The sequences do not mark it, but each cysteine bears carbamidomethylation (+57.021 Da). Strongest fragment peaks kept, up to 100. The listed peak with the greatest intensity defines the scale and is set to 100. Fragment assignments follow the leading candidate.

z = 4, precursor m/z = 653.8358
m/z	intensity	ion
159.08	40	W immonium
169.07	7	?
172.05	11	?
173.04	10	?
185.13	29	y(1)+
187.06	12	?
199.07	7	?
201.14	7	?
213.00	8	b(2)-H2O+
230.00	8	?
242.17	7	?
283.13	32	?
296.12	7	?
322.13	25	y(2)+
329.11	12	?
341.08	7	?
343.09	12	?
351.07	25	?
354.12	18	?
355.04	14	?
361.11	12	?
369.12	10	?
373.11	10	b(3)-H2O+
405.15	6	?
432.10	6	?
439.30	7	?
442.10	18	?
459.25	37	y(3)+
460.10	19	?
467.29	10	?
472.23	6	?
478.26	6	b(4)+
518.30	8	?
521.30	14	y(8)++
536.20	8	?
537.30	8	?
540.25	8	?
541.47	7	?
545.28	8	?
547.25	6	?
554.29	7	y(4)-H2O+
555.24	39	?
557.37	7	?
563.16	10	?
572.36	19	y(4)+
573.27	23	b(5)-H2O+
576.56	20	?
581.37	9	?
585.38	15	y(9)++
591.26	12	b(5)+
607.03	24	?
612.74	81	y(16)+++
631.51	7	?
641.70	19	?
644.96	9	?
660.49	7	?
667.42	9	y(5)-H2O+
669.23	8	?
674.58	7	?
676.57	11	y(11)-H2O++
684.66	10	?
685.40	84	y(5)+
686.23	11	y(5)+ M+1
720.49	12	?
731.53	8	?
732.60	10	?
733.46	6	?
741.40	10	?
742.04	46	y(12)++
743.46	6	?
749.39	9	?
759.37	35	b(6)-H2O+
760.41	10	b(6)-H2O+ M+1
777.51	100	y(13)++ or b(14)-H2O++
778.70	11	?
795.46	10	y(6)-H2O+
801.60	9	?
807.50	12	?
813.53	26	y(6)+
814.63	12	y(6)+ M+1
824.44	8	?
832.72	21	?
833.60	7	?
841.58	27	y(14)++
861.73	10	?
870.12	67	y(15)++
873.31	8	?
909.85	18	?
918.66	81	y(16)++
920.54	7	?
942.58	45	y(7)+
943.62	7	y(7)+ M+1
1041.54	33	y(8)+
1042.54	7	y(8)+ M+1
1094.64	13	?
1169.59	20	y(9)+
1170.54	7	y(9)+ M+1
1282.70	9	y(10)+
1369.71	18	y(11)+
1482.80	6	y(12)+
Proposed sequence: ETCSLWPGQALSLQVEQLLHHR[+10.0083]
Chance of being right: 99%
Chemical formula: C108[13C]6H180N30[15N]4O34S; Calculated monoisotopic mass: 2611.3205 Da; Precursor mass error: -2.4 ppm; Bonds covered: 17 of 21; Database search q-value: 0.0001; Protein: Spermidine synthase (SRM, P19623); Position in protein: 23-44; Order not fixed by the main ion series: E1-S4, Q9-A10

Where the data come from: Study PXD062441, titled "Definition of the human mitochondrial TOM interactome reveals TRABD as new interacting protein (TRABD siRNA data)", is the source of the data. Species: Homo sapiens. Recorded for this sample: strain: HEK293 Flp-In T-REx; material: whole cell lysate; medium: SILAC DMEM high glucose with 10% dialyzed FBS; time: 72 h after siRNA transfection; silac mix: TRABD siRNA versus non-targeting siRNA. Protein digestion was performed with trypsin. Spectra were recorded on Orbitrap Ascend using HCD fragmentation. Fragment masses are of low resolution, good to about 0.5 m/z.